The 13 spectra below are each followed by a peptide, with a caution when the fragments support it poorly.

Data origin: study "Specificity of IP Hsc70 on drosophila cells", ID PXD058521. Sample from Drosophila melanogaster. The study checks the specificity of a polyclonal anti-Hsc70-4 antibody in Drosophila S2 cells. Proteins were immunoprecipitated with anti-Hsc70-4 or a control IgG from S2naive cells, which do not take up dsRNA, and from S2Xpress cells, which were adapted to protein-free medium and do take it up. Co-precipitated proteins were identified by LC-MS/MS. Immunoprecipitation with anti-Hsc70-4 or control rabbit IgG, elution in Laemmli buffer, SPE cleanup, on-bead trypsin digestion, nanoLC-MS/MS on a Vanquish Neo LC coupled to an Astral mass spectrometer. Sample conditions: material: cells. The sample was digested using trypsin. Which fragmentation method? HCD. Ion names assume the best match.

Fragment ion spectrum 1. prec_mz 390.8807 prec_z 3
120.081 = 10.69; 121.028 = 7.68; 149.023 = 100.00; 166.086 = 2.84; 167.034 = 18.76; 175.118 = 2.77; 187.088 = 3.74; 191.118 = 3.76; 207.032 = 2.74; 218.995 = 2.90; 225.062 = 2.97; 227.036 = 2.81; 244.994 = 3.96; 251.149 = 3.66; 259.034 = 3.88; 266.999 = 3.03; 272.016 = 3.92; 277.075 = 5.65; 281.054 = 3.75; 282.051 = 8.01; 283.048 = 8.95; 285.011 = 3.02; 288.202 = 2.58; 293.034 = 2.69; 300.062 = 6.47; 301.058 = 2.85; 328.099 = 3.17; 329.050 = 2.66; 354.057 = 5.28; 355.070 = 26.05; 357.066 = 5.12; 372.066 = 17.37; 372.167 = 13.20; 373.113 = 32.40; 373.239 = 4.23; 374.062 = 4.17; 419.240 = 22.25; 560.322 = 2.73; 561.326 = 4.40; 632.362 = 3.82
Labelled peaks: -
Call: not identified

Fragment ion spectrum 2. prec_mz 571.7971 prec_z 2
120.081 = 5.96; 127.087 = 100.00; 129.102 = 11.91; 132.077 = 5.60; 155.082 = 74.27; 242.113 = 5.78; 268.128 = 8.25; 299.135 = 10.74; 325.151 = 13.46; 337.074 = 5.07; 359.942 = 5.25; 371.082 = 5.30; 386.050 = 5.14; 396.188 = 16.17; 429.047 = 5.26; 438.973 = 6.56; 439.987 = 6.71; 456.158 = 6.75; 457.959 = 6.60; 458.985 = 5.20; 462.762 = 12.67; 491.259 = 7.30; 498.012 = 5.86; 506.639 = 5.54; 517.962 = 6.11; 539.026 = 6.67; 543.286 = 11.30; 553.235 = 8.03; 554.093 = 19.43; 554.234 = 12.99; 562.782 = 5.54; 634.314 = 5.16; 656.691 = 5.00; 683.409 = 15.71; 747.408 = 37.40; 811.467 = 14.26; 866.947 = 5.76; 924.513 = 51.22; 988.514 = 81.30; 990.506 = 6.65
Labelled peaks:
y7	747.408
y10 +P(ox)GA	988.514
y11^2+ +P	543.286
b2 +GP	155.082
b3 +P(ox)	268.128
b4 +G	325.151
b5 +A	396.188
y1-H2O	129.102
y7-CH4SO	683.409
y9-CH4SO	811.467
y10-CH4SO	924.513
a2	127.087
int(P(ox)GA)	242.113
int(GAP(ox)G)	299.135
Call: GPP(ox)GAP(ox)GLM(ox)GIK 40%

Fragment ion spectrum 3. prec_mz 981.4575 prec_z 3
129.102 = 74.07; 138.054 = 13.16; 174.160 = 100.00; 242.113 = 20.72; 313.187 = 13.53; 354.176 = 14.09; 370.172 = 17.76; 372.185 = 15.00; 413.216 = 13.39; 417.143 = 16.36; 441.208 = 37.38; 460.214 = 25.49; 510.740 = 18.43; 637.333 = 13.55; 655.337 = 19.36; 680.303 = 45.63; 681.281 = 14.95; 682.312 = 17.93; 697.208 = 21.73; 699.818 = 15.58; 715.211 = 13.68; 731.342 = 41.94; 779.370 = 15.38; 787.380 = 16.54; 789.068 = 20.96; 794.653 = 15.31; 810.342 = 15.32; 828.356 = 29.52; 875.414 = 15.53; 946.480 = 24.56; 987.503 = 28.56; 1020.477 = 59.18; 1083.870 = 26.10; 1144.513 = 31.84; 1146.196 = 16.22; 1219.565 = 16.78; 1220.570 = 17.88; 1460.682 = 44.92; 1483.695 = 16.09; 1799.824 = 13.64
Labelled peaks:
y4	460.214
y6 +GY	680.303
y7 +V	779.370
y10 +P(ox)GA	1020.477
y10^2+	510.740
y13 +AGA	1219.565
y16 +P(ox)GA	1460.682
y17^2+ +L	787.380
y25^2+	1144.513
b5	372.185
b8 +P(ox)GI	655.337
y27-H2O^2+	1220.570
b5-H2O	354.176
b8-H2O	637.333
int(GAP(ox))	242.113
int(P(ox)GAAG)	370.172
int(P(ox)GMD)	417.143
int(P(ox)GAAGA)	441.208
Call: GSVGAP(ox)GIP(ox)GAP(ox)GMDGLP(ox)GAAGAP(ox)GAVGYP(ox)GDR 30%

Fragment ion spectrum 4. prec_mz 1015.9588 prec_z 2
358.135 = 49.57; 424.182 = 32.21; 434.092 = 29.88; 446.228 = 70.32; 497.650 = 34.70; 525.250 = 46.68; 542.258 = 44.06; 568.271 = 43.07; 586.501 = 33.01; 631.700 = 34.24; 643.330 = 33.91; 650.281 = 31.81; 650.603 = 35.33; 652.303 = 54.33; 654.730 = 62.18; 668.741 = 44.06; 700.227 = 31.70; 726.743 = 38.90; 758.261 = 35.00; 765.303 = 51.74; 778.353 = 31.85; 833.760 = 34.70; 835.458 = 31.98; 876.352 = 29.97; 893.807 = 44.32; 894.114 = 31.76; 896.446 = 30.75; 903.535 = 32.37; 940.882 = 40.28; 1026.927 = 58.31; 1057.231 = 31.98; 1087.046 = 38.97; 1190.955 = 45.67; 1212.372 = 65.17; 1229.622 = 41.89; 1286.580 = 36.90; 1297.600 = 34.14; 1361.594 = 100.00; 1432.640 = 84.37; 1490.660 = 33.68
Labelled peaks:
y4	446.228
y6 +GM(ox)	650.281
y7 +D	765.303
y13	1361.594
y14 +A	1432.640
b4	358.135
b6 +LA	542.258
y13-CH4SO	1297.600
b8-H2O	652.303
Call: GDQGLAGAP(ox)GQQGLDGM(ox)P(ox)GEK 35%

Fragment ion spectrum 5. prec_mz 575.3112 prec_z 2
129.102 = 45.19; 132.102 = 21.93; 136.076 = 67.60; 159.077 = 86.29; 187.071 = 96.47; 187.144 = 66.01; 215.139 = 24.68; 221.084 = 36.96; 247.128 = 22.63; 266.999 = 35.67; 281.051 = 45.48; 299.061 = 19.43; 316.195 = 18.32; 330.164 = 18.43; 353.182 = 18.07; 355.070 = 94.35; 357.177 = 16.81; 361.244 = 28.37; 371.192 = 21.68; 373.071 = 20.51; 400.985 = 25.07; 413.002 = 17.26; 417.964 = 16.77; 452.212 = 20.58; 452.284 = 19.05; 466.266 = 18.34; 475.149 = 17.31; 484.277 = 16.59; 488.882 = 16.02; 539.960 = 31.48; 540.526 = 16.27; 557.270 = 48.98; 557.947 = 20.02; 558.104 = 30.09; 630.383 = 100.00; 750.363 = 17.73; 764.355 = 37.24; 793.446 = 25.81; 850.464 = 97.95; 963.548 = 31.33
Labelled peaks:
y3 +TIK	361.244
y6 +P(ox)GV	630.383
y7 +Y	793.446
y8 +G	850.464
y9 +I	963.548
b2 +GE	187.071
b4 +IG	357.177
y1-H2O	129.102
a2	159.077
int(P(ox)GVT)	371.192
int(P(ox)GVTI)	484.277
imm Y	136.076
Call: GEIGYP(ox)GVTIK 70%

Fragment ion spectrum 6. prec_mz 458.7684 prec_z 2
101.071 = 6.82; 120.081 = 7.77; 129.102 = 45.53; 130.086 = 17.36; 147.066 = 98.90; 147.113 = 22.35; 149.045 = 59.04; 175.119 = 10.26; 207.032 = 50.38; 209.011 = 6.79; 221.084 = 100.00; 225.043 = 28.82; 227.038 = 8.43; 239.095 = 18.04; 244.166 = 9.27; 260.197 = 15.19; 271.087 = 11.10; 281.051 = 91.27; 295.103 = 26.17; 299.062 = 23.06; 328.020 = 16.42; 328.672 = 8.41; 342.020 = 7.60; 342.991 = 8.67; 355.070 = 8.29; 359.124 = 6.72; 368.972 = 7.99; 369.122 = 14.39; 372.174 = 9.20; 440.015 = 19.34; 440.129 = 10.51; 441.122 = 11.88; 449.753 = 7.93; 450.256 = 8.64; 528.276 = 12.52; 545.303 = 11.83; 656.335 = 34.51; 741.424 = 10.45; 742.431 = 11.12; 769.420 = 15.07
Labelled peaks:
y1 +K	147.113
y2 +L	260.197
b4	528.276
b5 +Q	656.335
b5^2+	328.672
b6 +L	769.420
y1-H2O	129.102
y1-NH3	130.086
a6	741.424
prec-NH3^2+	449.753
imm Q	101.071
prec-NH3^2+ isotope	450.256
a6 isotope	742.431
Call: RLEEQLK picked at isotope +1 85%
Formula: C39H70N12O13 | Calculated monoisotopic mass: 914.5185 Da | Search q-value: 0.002

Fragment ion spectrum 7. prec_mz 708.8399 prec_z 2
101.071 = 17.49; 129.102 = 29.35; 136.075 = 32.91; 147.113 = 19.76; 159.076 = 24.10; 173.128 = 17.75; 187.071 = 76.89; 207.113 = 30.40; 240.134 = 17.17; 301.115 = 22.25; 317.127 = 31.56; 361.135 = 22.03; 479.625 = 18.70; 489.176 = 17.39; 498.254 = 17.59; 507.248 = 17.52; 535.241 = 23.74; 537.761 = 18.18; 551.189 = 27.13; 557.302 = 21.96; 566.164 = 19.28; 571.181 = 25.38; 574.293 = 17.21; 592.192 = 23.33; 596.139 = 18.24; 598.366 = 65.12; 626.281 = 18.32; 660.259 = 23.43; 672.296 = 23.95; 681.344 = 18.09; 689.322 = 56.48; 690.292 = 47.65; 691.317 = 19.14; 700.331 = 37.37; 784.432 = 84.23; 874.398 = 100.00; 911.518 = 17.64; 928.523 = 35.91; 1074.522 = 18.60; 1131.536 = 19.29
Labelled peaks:
y1 +K	147.113
y6	574.293
y7 +N(deam)	689.322
y9 +GQ	874.398
y11 +SL	1074.522
y11^2+	537.761
y12 +G	1131.536
b2 +GE	187.071
y1-H2O	129.102
y7-NH3	672.296
a2	159.076
prec-NH3^2+	700.331
int(GQN(deam))	301.115
imm Q	101.071
Call: GEVGSLGQN(deam)GQNGAK 95%
Formula: C56H93N19O24 | Calculated monoisotopic mass: 1415.6641 Da | Mass error: +0.8 ppm | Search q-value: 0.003

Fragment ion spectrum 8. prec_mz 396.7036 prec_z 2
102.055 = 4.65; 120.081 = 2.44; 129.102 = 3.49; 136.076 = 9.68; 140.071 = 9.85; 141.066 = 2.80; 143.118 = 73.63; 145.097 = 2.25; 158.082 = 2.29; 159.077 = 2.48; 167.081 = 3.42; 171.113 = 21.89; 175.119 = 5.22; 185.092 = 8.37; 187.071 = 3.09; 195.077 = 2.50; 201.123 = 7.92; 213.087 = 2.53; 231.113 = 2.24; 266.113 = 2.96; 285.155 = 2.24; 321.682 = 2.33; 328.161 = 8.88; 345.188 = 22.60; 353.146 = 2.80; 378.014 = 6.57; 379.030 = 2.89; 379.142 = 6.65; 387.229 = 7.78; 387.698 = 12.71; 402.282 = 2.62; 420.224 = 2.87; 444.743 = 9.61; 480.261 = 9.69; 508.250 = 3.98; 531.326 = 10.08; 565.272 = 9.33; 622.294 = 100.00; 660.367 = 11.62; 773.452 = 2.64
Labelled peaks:
y1 +R	175.119
y3 +P(ox)G	345.188
y4 +Y	508.250
y5 +G	565.272
y6 +G	622.294
b2 +GL	171.113
b4 +GG	285.155
y3-NH3	328.161
a2	143.118
prec-H2O^2+	387.698
imm Y	136.076
Call: GLGGYP(ox)GR 70%

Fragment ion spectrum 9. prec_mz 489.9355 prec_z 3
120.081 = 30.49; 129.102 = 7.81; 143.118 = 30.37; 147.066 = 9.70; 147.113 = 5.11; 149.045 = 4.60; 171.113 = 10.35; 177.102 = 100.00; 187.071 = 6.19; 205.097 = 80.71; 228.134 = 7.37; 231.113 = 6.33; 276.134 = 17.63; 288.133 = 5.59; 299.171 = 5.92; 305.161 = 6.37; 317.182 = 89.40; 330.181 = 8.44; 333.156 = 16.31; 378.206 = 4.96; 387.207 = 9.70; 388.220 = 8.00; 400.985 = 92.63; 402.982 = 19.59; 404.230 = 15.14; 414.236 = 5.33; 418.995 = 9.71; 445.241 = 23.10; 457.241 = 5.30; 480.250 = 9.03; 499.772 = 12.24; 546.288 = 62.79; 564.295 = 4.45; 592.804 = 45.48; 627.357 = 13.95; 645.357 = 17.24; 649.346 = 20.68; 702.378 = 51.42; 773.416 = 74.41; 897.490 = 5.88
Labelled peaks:
y1 +K	147.113
y4 +P(ox)GP	414.236
y6 +GR	627.357
y9 +GNV	897.490
y10^2+ +T	499.772
y11^2+ +E	564.295
y12^2+ +G	592.804
y13^2+ +I	649.346
b2 +GL	171.113
y1-H2O	129.102
a2	143.118
Call: GLIGETGNVGRP(ox)GPK 65% / GLIGETGNVGRPGP(ox)K 5%
Localization is not certain.

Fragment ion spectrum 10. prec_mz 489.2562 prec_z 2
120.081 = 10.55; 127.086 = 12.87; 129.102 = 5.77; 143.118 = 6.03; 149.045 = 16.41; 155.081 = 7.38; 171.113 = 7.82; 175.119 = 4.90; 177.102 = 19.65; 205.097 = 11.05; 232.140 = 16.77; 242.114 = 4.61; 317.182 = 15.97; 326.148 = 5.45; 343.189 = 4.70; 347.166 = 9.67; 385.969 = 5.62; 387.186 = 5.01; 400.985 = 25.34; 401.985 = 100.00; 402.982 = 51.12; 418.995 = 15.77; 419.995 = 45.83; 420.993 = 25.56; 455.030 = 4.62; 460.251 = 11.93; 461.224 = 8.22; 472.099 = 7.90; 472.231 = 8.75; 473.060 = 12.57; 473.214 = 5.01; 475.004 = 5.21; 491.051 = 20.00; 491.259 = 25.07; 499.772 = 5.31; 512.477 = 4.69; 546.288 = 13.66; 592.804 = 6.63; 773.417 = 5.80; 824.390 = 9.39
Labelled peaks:
y3 +P(ox)GK	317.182
y6 +TGA	546.288
y9 +AGV	773.417
b2 +GF	205.097
y1-H2O	129.102
a2	177.102
imm F	120.081
Call: GFAGVTGAP(ox)GK 40%

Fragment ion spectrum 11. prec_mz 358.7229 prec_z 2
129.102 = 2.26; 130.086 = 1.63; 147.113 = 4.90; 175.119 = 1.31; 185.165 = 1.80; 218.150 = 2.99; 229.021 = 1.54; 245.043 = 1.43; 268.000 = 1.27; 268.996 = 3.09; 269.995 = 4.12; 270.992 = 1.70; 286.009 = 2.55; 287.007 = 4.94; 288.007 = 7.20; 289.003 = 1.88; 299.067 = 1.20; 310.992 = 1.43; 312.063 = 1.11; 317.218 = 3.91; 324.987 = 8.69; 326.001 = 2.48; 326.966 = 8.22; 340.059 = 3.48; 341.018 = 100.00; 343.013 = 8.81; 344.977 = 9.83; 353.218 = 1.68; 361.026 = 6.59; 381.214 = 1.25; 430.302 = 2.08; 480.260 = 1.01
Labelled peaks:
y1 +K	147.113
y2 +A	218.150
y3 +V	317.218
y4 +I	430.302
y1-H2O	129.102
y1-NH3	130.086
b4-H2O	381.214
Call: EGVIVAK picked at isotope +1 75%

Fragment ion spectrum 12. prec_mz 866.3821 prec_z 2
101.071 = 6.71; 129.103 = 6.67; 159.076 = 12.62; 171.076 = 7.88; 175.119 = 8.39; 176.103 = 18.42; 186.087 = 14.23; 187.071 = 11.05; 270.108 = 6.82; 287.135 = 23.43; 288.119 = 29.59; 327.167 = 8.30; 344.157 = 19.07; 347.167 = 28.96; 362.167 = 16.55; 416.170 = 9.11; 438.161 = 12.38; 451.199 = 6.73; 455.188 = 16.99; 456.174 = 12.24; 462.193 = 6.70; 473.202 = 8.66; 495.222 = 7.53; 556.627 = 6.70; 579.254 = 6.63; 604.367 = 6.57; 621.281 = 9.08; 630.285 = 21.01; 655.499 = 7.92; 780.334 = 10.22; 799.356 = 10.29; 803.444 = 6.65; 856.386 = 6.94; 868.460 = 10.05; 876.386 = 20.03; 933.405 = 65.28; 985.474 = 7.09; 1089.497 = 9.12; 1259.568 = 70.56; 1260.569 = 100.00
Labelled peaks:
y1 +R	175.119
y3 +GD	347.167
y4 +D	462.193
y8	876.386
y9 +G	933.405
y11 +GV	1089.497
y13 +P(ox)G	1259.568
y13^2+	630.285
b2 +GE	187.071
b3 +T	288.119
b5 +GQ	473.202
b9	799.356
b10 +G	856.386
y13-H2O^2+	621.281
b3-H2O	270.108
b5-H2O	455.188
b5-NH3	456.174
a2	159.076
int(P(ox)G)	171.076
int(GQ)	186.087
int(TGQ)	287.135
int(P(ox)GGV)	327.167
imm Q	101.071
y13 isotope	1260.569
Call: GETGQP(ox)GGVGPP(ox)GFDGDR 70%

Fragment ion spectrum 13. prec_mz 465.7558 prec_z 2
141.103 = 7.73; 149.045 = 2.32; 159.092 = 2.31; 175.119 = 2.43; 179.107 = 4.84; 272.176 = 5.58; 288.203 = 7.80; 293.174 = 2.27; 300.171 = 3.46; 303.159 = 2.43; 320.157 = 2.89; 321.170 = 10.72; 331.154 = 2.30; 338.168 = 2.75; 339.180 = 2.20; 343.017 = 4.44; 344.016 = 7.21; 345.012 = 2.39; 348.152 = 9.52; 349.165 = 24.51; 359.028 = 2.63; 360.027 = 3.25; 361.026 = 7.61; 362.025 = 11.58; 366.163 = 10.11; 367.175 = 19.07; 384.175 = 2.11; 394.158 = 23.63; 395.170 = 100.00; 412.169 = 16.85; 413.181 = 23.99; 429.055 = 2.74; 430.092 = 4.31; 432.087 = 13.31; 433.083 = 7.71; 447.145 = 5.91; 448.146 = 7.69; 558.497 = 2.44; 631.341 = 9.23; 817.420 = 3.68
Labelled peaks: -
Call: no confident match